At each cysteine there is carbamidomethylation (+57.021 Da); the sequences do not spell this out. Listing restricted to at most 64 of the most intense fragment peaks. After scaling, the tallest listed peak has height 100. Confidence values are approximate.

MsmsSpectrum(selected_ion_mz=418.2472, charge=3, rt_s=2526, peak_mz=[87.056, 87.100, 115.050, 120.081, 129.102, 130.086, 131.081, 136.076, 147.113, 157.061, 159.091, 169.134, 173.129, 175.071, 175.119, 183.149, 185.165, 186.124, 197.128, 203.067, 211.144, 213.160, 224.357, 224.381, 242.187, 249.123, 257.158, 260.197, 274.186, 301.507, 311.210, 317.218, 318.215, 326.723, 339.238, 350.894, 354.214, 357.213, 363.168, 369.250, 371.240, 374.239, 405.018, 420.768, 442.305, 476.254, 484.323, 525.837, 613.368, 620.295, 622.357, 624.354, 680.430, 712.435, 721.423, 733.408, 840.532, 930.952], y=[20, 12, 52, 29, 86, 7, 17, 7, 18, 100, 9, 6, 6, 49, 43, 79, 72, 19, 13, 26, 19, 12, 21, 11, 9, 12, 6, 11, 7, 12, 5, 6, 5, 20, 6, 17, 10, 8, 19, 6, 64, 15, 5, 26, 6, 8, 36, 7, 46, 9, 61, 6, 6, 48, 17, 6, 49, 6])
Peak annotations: 175.119 (y1), 274.186 (y2), 371.240 (y3), 186.124 (y3²⁺), 484.323 (y4), 613.368 (y5), 712.435 (y6), 840.532 (y7), 420.768 (y7²⁺), 525.837 (y9²⁺), 350.894 (y9³⁺), 203.067 (b2), 257.158 (y2-NH3), 354.214 (y3-NH3), 622.357 (b6-H2O), 175.071 (a2), 339.238 (int(PIK)), 357.213 (int(KVE)), 680.430 (int(PIKVEL))
Candidate peptides:
- SDPIKVELPVR	0.99
Elemental formula: C56H97N15O17
Calculated monoisotopic mass: 1251.7187 Da
Precursor mass error: +0.9 ppm
Matched intensity: 41%
Backbone bonds with an ion: 8 of 10
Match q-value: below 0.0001
Residues whose order the peaks leave open: S1-D2, P3-I4

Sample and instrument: Species sampled: Streptomyces peucetius subsp. caesius. Biomass lysed in SDS buffer, chloroform-methanol precipitation, RapiGest, DTT/iodoacetamide, trypsin digestion, StageTip C18 desalting; nanoLC (HSS T3 C18) on Q Exactive HF, positive DDA, MaxQuant LFQ. Proteins were subjected to digestion with trypsin. Peptides were fragmented with HCD and the spectra were recorded on Q Exactive HF.